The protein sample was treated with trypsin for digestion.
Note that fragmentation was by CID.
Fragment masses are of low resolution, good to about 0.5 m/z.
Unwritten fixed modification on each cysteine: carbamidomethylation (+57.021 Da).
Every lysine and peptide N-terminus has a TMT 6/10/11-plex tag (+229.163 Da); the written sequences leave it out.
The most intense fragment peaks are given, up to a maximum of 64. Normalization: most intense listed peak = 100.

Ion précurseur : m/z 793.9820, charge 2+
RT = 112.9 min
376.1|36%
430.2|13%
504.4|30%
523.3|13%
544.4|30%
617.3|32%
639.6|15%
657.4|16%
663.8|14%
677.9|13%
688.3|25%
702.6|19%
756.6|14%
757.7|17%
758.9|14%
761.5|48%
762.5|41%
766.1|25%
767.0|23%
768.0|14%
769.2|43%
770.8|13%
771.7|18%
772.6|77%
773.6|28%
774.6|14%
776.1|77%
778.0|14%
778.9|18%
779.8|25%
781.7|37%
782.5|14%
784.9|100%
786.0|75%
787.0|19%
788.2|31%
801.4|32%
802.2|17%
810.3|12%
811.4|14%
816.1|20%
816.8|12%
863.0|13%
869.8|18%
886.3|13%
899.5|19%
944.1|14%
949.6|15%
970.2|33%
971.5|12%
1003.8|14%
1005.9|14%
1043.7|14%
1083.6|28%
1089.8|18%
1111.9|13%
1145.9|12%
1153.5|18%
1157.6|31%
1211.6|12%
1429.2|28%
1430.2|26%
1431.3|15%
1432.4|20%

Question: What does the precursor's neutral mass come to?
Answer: The expression (m/z − 1.00728) × 2 evaluates to 1585.949 Da.

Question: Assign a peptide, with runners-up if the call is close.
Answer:
  AENLELAIQK	almost certain

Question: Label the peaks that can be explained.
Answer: y1+ = 376.1, y2+ = 504.4, y3+ = 617.3, y4+ = 688.3, y5+ = 801.4, y7+ = 1043.7, y8+ = 1157.6, b2+ = 430.2, b3+ = 544.4, b4+ = 657.4, b6+ = 899.5, b7+ = 970.2, b8+ = 1083.6, b9+ = 1211.6, precursor-H2O++ = 784.9, y5+ iso1 = 802.2